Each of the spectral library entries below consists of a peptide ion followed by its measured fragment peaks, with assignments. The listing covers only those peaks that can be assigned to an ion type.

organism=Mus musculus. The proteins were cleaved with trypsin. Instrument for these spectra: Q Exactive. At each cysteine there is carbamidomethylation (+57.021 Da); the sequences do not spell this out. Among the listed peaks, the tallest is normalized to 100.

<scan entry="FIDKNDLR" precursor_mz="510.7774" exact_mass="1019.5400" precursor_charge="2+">
<peakList>
  <peak moz="175.1190" intensity="32" assignment="y1"/>
  <peak moz="233.1653" intensity="37" assignment="a2"/>
  <peak moz="288.2034" intensity="100" assignment="y2"/>
  <peak moz="323.1884" intensity="6" assignment="y5^2"/>
  <peak moz="358.1713" intensity="5" assignment="int DKN"/>
  <peak moz="380.7036" intensity="7" assignment="y6^2"/>
  <peak moz="403.2308" intensity="6" assignment="y3"/>
  <peak moz="517.2728" intensity="18" assignment="y4"/>
  <peak moz="645.3699" intensity="19" assignment="y5"/>
  <peak moz="733.3521" intensity="9" assignment="b6"/>
  <peak moz="760.3961" intensity="79" assignment="y6"/>
  <peak moz="873.4780" intensity="7" assignment="y7"/>
</peakList>
</scan>
Match probability: 99%

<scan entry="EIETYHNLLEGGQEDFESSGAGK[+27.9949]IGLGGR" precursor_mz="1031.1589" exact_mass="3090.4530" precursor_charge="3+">
<peakList>
  <peak moz="186.0878" intensity="6" assignment="int GQ"/>
  <peak moz="214.1193" intensity="6" assignment="int GK[+27.9949]"/>
  <peak moz="215.1394" intensity="19" assignment="a2"/>
  <peak moz="243.1088" intensity="8" assignment="int GGQ"/>
  <peak moz="243.1343" intensity="10" assignment="b2"/>
  <peak moz="289.1619" intensity="41" assignment="y3"/>
  <peak moz="365.1921" intensity="6" assignment="int HNL"/>
  <peak moz="402.2462" intensity="20" assignment="y4"/>
  <peak moz="459.2679" intensity="90" assignment="y5"/>
  <peak moz="572.3516" intensity="59" assignment="y6"/>
  <peak moz="728.4414" intensity="8" assignment="y7"/>
  <peak moz="773.3476" intensity="8" assignment="b6"/>
  <peak moz="785.4617" intensity="83" assignment="y8"/>
  <peak moz="856.5028" intensity="22" assignment="y9"/>
  <peak moz="887.3908" intensity="10" assignment="b7"/>
  <peak moz="913.5223" intensity="89" assignment="y10"/>
  <peak moz="982.4634" intensity="11" assignment="b8-H2O"/>
  <peak moz="1000.4712" intensity="31" assignment="b8"/>
  <peak moz="1000.5609" intensity="54" assignment="y11"/>
  <peak moz="1087.5873" intensity="100" assignment="y12"/>
  <peak moz="1095.5479" intensity="8" assignment="b9-H2O"/>
  <peak moz="1113.5571" intensity="25" assignment="b9"/>
  <peak moz="1216.6305" intensity="40" assignment="y13"/>
  <peak moz="1224.5936" intensity="20" assignment="b10-H2O"/>
  <peak moz="1242.6014" intensity="25" assignment="b10"/>
  <peak moz="1243.6008" intensity="28" assignment="b10 isotope"/>
  <peak moz="1281.6051" intensity="9" assignment="b11-H2O"/>
</peakList>
</scan>
Match probability: 90%